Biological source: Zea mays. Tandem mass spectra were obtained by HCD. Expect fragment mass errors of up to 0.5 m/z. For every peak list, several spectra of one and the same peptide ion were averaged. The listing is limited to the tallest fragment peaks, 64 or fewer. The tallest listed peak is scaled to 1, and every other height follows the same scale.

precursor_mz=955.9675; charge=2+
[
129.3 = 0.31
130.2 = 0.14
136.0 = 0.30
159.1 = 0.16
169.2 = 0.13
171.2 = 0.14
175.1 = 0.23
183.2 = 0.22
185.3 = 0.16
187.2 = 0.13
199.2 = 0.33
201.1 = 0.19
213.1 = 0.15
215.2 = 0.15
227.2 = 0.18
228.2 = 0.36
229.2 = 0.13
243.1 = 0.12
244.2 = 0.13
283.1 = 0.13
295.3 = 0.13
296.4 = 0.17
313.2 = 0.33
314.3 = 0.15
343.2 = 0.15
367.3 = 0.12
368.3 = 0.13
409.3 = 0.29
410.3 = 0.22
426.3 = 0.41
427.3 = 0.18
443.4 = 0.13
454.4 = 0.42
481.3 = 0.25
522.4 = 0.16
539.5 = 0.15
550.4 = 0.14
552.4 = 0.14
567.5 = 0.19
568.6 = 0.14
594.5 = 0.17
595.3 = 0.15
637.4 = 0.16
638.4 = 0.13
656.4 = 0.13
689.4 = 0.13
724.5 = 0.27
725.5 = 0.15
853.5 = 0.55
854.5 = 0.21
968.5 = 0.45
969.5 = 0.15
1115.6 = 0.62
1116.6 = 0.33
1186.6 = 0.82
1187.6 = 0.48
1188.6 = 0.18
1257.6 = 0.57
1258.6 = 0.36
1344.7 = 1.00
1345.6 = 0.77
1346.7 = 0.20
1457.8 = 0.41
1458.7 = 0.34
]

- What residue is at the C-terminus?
  Arginine, symbol R.

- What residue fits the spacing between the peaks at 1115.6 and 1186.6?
  The step is 71.0; alanine (A) has residue mass 71.0 and matches it.

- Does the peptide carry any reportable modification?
  Yes - carbamidomethylation on C15.

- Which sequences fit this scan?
  LLGGLLSAAFDESSC(+57.02)QSR
Confidence in the match: 99%

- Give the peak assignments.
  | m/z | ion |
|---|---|
| 175.1 | y1 |
| 199.2 | a2 |
| 227.2 | b2 |
| 244.2 | y2-18 |
| 454.4 | b5 |
| 539.5 | a6 |
| 550.4 | y4 |
| 567.5 | b6 |
| 637.4 | y5 |
| 724.5 | y6 |
| 725.5 | y6 isotope |
| 853.5 | y7 |
| 854.5 | y7 isotope |
| 968.5 | y8 |
| 969.5 | y8 isotope |
| 1115.6 | y9 |
| 1116.6 | y9 isotope |
| 1186.6 | y10 |
| 1187.6 | y10 isotope |
| 1257.6 | y11 |
| 1258.6 | y11 isotope |
| 1344.7 | y12 |
| 1345.6 | y12 isotope |
| 1457.8 | y13 |
| 1458.7 | y13 isotope |